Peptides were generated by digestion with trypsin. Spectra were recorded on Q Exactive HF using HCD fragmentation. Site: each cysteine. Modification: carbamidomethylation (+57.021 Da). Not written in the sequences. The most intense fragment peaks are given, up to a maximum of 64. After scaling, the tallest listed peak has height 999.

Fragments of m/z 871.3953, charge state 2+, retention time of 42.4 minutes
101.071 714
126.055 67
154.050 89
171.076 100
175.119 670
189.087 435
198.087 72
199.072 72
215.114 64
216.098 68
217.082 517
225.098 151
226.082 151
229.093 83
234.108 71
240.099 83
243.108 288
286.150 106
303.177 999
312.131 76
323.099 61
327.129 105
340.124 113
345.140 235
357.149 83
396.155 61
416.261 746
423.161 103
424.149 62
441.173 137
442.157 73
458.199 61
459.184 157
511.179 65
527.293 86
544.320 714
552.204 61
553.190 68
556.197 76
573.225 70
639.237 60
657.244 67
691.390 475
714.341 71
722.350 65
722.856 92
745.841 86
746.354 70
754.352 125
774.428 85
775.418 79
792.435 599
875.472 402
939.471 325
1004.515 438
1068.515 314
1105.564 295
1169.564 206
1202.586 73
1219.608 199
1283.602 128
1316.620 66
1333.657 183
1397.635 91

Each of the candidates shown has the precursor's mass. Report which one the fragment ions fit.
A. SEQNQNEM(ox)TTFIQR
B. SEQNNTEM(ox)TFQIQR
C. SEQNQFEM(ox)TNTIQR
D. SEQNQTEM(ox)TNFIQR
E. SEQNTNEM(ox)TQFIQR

Option B, SEQNNTEM(ox)TFQIQR.

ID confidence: 0.99
Assignments: [(101.071, "immonium Q"), (175.119, "y1"), (189.087, "a2"), (198.087, "NT-H2O internal"), (199.072, "b2-H2O"), (215.114, "QN-CO internal"), (216.098, "NT internal"), (217.082, "b2"), (229.093, "NN internal"), (243.108, "QN internal"), (286.150, "y2-NH3"), (303.177, "y2"), (327.129, "b3-H2O"), (345.140, "b3"), (357.149, "QNN internal"), (396.155, "M(ox)TF internal"), (416.261, "y3"), (441.173, "b4-H2O"), (442.157, "b4-NH3"), (458.199, "QNNT internal"), (459.184, "b4"), (527.293, "y4-NH3"), (544.320, "y4"), (556.197, "b5-NH3"), (573.225, "b5"), (657.244, "b6-NH3"), (691.390, "y5"), (754.352, "y12-H2O^2+"), (774.428, "y6-H2O"), (792.435, "y6"), (875.472, "y7-CH4SO"), (939.471, "y7"), (1004.515, "y8-CH4SO"), (1068.515, "y8"), (1105.564, "y9-CH4SO"), (1169.564, "y9"), (1219.608, "y10-CH4SO"), (1283.602, "y10"), (1397.635, "y11")]